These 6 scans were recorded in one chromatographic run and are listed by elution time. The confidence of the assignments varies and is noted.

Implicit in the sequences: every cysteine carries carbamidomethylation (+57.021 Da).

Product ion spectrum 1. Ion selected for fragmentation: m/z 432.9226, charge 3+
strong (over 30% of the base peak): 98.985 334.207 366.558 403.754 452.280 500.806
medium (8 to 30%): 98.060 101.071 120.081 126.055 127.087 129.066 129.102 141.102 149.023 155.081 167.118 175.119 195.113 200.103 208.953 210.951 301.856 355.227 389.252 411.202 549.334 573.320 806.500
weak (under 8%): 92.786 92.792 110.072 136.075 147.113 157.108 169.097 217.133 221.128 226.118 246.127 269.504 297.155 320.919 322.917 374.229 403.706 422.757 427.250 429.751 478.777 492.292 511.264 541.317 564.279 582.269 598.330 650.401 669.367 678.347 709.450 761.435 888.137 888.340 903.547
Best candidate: GAAPPPPPVPR[+28.0313]GR
ID confidence: favoured, 80%
Matched peaks:
y(1)	175.12
y(6)	709.45
y(6)^2	355.23
y(7)	806.50
y(7)^2	403.75
y(8)	903.55
y(8)^2	452.28
y(9)^2	500.81
y(10)^2	549.33
y(10)^3	366.56
b(2)	129.07
b(3)	200.10
b(4)	297.16
y(1)-18	157.11
y(9)-17^2	492.29
a(2)	101.07
precursor-17^3	427.25
int(AP-28)	141.10
int(PP-28)	167.12
int(AP)	169.10
int(PP)	195.11

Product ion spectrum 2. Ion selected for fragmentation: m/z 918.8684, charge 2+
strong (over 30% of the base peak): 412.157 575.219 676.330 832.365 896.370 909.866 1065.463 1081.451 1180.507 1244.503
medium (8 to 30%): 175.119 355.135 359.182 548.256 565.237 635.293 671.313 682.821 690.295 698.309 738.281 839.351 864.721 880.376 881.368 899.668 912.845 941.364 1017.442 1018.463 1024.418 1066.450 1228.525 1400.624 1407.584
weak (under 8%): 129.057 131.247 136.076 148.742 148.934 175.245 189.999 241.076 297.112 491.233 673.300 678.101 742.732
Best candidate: GGGGSGGYYGQGGM[+15.9949]SGGGW[+15.9949]R
ID confidence: favoured, 70%
Matched peaks:
y(1)	175.12
y(4)	491.23
y(5)	548.26
y(6)	635.29
y(8)	839.35
y(9)	896.37
y(10)	1024.42
y(11)	1081.45
y(12)	1244.50
y(13)	1407.58
b(11)	941.36
y(2)-18	359.18
y(19)-18^2	881.37
b(6)-18	355.14
b(7)-18	412.16
b(8)-18	575.22
b(9)-18	738.28
precursor-18^2	909.87
Y immonium	136.08

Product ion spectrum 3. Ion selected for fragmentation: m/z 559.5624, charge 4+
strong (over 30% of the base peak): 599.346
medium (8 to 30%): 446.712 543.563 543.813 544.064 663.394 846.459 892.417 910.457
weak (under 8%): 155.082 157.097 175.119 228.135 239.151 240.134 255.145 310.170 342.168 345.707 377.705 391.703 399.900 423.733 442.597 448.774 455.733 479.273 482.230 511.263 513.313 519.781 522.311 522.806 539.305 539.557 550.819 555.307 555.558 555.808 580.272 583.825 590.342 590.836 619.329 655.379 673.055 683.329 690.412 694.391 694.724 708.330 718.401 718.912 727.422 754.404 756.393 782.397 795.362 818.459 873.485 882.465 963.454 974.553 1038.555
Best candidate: GPPR[+14.0157]GGM[+15.9949]VQKPGFGVGR[+14.0157]GLAPR
ID confidence: probable, 85%
Calculated mass: 2234.2219 Da; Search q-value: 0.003
Matched peaks:
y(1)	175.12
y(5)	513.31
y(9)^2	448.77
y(10)^2	522.31
y(11)^2	550.82
y(12)^2	599.35
y(12)^3	399.90
y(13)^2	663.39
y(13)^3	442.60
y(14)^2	727.42
y(20)^3	694.39
b(2)	155.08
b(5)	479.27
b(7)	683.33
b(7)^2	342.17
b(8)	782.40
b(8)^2	391.70
b(9)	910.46
b(9)^2	455.73
b(10)	1038.56
b(10)^2	519.78
y(2)-17	255.15
y(12)-17^2	590.84
y(14)-17^2	718.91
b(7)-64	619.33
b(8)-64	718.40
b(9)-64	846.46
b(10)-64	974.55
b(10)-17^2	511.26
a(8)	754.40
a(9)	882.47
precursor-64^4	543.56
precursor-17^4	555.31
int(GV)	157.10
int(VQ)	228.14
precursor-64^4 iso1	543.81
precursor-64^4 iso2	544.06
precursor-17^4 iso1	555.56
precursor-17^4 iso2	555.81
y(20)^3 iso1	694.72

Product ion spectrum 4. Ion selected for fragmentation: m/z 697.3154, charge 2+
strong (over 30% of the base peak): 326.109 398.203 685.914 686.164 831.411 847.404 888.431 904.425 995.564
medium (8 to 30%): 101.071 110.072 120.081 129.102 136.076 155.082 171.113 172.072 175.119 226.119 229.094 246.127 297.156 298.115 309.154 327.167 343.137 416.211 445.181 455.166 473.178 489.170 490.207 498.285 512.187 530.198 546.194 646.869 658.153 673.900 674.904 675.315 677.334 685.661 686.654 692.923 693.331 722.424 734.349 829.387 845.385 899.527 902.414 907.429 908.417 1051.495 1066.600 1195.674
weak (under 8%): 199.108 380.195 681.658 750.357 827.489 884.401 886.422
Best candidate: GGGGNFGPGP[+15.9949]GSNFR
ID confidence: uncertain, 50%
Lower-ranked matches: GGGGNFGP[+15.9949]GPGSNFR, outside chance, 15%
Too few site-determining ions to place the modification firmly.
Matched peaks (first sequence):
y(1)	175.12
y(6)	693.33
y(7)	750.36
y(8)	847.40
y(9)	904.43
y(10)	1051.50
b(3)	172.07
b(4)	229.09
b(5)	343.14
b(6)	490.21
y(6)-18	675.32
y(8)-18	829.39
y(9)-18	886.42
b(5)-17	326.11
b(6)-17	473.18
b(7)-17	530.20
F immonium	120.08

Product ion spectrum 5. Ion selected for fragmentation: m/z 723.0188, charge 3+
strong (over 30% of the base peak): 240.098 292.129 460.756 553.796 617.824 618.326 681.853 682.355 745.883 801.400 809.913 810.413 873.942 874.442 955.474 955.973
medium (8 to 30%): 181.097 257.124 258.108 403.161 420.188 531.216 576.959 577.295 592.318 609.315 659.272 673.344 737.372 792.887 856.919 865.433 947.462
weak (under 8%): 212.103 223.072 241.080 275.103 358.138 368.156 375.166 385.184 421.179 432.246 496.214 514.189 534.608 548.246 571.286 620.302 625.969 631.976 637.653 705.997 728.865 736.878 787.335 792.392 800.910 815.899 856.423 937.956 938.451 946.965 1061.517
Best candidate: EQYQQQQQWGSR[+28.0313]GGFAGR[+28.0313]
ID confidence: probable, 85%
Calculated mass: 2166.0355 Da; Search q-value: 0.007
Matched peaks:
y(6)	592.32
y(8)^2	432.25
y(9)^2	460.76
y(10)^2	553.80
y(11)^2	617.82
y(12)^2	681.85
y(13)^2	745.88
y(14)^2	809.91
y(15)^2	873.94
y(16)^2	955.47
b(2)	258.11
y(11)-17^2	609.32
y(12)-17^2	673.34
y(13)-18^2	736.88
y(13)-17^2	737.37
y(14)-18^2	800.91
y(14)-17^2	801.40
y(15)-17^2	865.43
y(16)-17^2	946.97
b(2)-18	240.10
b(2)-17	241.08
b(3)-18	403.16
b(4)-18	531.22
b(5)-18	659.27
b(6)-18	787.34
int(QQ)	257.12
int(QY)	292.13
int(QQQ)	385.18
int(QYQ)	420.19
int(QYQQ)	548.25
y(11)^2 iso1	618.33
y(12)^2 iso1	682.36
y(14)^2 iso1	810.41
y(15)^2 iso1	874.44
y(16)-17^2 iso1	947.46
y(16)^2 iso1	955.97

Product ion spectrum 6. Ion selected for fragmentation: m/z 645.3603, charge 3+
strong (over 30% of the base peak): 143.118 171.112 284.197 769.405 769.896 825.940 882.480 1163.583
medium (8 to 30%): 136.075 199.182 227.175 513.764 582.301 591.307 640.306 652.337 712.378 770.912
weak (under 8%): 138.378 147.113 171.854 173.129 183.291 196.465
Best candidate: GLLINFIHHNW[+31.9898]PSLLK
ID confidence: outside chance, 35%
Matched peaks:
y(1)	147.11
y(8)^2	513.76
y(9)	1163.58
y(9)^2	582.30
y(11)^2	712.38
y(12)^2	769.41
y(13)^2	825.94
y(14)^2	882.48
b(2)	171.11
b(3)	284.20
a(2)	143.12
int(LL-28)	199.18
int(LL)	227.18

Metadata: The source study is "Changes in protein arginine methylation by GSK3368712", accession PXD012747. The sample comes from Homo sapiens. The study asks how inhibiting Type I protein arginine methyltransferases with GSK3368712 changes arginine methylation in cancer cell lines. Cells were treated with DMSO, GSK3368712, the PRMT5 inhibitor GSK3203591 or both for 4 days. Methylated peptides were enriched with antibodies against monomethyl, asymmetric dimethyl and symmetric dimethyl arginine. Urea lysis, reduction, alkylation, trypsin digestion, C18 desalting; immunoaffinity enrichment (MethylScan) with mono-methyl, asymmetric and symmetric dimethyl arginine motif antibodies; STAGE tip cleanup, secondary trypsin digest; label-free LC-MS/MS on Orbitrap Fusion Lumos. Protein digestion was performed with trypsin. How were the ions fragmented? By HCD.